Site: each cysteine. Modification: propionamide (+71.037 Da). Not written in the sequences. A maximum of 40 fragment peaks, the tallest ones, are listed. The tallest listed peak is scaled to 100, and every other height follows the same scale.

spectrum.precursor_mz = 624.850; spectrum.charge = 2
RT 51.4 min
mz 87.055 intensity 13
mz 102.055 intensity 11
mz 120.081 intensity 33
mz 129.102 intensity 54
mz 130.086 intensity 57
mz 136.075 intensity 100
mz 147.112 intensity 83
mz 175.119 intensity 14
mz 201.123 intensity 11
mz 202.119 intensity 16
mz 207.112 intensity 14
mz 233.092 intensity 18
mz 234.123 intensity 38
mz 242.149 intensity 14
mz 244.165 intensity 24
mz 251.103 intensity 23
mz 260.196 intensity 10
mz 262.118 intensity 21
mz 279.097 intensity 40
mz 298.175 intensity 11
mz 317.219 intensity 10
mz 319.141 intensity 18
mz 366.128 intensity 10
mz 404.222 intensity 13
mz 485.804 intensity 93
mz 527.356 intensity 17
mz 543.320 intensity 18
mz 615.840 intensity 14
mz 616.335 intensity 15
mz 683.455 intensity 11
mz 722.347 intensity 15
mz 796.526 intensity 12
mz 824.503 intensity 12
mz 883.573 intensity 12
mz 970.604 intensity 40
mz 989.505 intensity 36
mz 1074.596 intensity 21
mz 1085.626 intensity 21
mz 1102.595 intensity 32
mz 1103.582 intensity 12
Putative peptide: YDSSLRPLGIK [99%]
Formula: C56H93N15O17; Calculated mass: 1247.6874 Da; Matched intensity: 72%; Protein: Carbonic anhydrase (CA13, F1MIP9); Residues: 41-51; Observed mass: 1247.685 Da
Peak labels: 129.10 y1-H2O | 130.09 y1-NH3 | 136.08 Y immonium | 147.11 y1 | 201.12 SL internal | 251.10 a2 | 260.20 y2 | 279.10 b2 | 317.22 y3 | 366.13 b3 | 485.80 y9++ | 527.36 y5 | 543.32 y10++ | 615.84 precursor-H2O++ | 616.34 precursor-NH3++ | 683.46 y6 | 722.35 b6 | 883.57 y8 | 970.60 y9 | 989.51 b9 | 1074.60 a10 | 1085.63 y10 | 1102.60 b10

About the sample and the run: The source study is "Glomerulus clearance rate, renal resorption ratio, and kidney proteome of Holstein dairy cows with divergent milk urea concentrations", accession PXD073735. The sample is from Bos taurus. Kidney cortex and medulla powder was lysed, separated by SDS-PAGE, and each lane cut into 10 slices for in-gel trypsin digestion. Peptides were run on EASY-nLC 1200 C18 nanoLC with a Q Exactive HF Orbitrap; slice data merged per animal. The sample: strain: German Holstein; material: kidney cortex and medulla; medium: total mixed ration, 15% crude protein. Protease for the digest: trypsin. Instrument used: Q Exactive HF.